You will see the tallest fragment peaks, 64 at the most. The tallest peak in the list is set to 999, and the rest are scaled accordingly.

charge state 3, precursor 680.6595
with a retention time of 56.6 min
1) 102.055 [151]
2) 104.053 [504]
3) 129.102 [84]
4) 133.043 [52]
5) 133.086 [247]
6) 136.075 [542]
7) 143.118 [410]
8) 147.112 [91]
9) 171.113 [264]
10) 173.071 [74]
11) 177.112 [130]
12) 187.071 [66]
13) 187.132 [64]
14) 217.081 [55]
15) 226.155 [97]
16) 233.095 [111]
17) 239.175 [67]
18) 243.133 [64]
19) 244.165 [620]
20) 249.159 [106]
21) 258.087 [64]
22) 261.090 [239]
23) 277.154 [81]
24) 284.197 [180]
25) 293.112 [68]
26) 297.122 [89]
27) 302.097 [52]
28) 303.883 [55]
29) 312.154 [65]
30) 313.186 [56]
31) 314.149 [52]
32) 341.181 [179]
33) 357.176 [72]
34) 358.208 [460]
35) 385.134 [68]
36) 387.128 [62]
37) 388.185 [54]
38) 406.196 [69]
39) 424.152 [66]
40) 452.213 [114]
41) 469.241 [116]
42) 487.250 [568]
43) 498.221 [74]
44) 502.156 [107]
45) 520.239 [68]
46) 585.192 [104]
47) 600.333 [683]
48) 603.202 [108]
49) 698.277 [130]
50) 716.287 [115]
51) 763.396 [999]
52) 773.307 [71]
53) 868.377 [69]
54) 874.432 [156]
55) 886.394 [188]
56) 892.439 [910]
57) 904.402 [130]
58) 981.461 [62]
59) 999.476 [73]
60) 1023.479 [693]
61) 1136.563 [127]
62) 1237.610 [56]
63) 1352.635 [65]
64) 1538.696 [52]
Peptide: GIIW[Dioxidation]GEDTLMEYLENPK
Confidence: 90%
Calculated mass: 2038.9558 Da | Precursor mass error: +0.4 ppm | Matched intensity: 82% | Backbone bonds with an ion: 14 of 16 | From protein: Cytochrome c (CYCS, P99999) | Species: Homo sapiens | Precursor neutral mass: 2038.957 Da
Explained peaks: 102.06 E immonium, 104.05 M immonium, 129.10 y1-18, 136.08 Y immonium, 143.12 a2, 147.11 y1, 171.11 b2, 187.07 internal-GE, 217.08 internal-DT, 226.16 y2-18, 233.10 internal-ME-28, 243.13 internal-LE, 244.17 y2, 249.16 internal-YL-28, 261.09 internal-ME, 277.15 internal-YL, 284.20 b3, 293.11 internal-EY, 302.10 internal-GED, 341.18 y3-17, 357.18 internal-LEN, 358.21 y3, 388.19 internal-EYL-18, 406.20 internal-EYL, 424.15 internal-MEY, 469.24 y4-18, 487.25 y4, 520.24 internal-YLEN, 600.33 y5, 763.40 y6, 874.43 y7-18, 886.39 b8-18, 892.44 y7, 904.40 b8, 999.48 b9-18, 1023.48 y8, 1136.56 y9, 1237.61 y10, 1352.64 y11, 1538.70 y13

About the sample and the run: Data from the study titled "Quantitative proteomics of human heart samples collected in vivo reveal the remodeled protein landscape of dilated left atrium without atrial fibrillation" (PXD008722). Taxonomy: Homo sapiens. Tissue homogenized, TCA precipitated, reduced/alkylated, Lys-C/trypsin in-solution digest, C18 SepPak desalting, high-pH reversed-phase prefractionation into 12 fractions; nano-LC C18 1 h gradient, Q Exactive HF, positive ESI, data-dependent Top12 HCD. Digestion enzyme: trypsin. Fragmentation used: HCD.